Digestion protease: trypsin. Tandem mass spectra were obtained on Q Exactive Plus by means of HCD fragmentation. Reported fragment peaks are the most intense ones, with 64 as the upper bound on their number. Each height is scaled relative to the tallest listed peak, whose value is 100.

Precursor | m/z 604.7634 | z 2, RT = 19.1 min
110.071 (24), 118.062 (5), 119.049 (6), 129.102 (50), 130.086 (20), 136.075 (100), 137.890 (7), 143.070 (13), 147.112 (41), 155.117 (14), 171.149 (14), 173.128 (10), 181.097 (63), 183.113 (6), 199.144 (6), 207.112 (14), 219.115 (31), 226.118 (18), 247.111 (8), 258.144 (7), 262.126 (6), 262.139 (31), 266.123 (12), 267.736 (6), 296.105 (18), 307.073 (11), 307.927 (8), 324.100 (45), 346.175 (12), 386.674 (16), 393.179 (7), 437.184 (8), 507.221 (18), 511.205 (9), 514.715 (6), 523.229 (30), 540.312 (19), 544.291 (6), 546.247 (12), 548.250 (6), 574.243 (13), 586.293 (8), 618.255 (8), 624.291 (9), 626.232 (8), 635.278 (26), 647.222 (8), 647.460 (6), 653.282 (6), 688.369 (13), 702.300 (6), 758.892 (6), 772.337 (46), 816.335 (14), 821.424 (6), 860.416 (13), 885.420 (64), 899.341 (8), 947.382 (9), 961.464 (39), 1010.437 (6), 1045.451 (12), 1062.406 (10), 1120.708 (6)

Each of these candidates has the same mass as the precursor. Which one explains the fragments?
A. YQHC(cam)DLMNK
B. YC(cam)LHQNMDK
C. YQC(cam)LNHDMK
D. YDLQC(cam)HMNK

YC(cam)LHQNMDK (B). Series b and y, matched ions: 4 for A, 17 for B, 6 for C and 4 for D.

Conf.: 99%
Fragment matches:
imm(H)	110.071
y1-H2O+	129.102
y1-NH3+	130.086
imm(Y)	136.075
y1+	147.112
y2+	262.139
int HQ	266.123
a2+	296.105
b2+	324.100
y6++	386.674
y3+	393.179
b3+	437.184
y4+	507.221
int HQNM	511.205
y8-NH3++	514.715
y8++	523.229
a4+	546.247
b4+	574.243
y5-NH3+	618.255
y5+	635.278
b5+	702.300
y6+	772.337
b6+	816.335
y7+	885.420
b7+	947.382
y8+	1045.451
b8+	1062.406